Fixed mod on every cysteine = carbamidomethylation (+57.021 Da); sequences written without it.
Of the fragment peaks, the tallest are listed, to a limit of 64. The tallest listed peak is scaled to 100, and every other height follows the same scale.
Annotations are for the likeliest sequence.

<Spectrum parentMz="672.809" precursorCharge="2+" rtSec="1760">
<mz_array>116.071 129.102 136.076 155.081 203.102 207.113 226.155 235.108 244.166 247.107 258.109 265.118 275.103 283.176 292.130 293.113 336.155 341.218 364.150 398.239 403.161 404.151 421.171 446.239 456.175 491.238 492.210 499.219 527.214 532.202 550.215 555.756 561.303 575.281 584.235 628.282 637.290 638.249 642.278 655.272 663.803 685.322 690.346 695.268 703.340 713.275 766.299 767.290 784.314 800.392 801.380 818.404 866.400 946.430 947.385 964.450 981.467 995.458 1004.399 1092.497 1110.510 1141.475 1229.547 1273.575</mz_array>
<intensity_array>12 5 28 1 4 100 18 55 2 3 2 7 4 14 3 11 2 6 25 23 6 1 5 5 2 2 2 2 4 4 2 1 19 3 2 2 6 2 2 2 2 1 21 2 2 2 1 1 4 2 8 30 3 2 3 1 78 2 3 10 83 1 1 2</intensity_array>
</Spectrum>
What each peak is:
116.071 y1
244.166 y2
341.218 y3
398.239 y4
561.303 y5
690.346 y6
818.404 y7
981.467 y8
491.238 y8++
1110.510 y9
555.756 y9++
1273.575 y10
637.290 y10++
235.108 b2
364.150 b3
527.214 b4
655.272 b5
784.314 b6
947.385 b7
1004.399 b8
1229.547 b10
226.155 y2-H2O
800.392 y7-H2O
801.380 y7-NH3
964.450 y8-NH3
1092.497 y9-H2O
628.282 y10-H2O++
638.249 b5-NH3
766.299 b6-H2O
767.290 b6-NH3
207.113 a2
336.155 a3
499.219 a4
663.803 p-H2O++
155.081 GP internal
258.109 QE internal
265.118 YE-CO internal
275.103 YE-H2O internal
283.176 GPK internal
292.130 YQ internal
293.113 YE internal
403.161 EYQ-H2O internal
421.171 EYQ internal
446.239 YGPK internal
456.175 YEY internal
550.215 EYQE internal
584.235 YEYQ internal
136.076 imm. Y
Best hit: AYEYQEYGPKP (firm)
Elemental formula: C63H85N13O20 | Theoretical neutral mass: 1343.6034 Da | Matched intensity: 94% | Stretches of unproven order: none

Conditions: The sample: run type: standard. Which fragmentation method? HCD. The peptides are synthetic standards.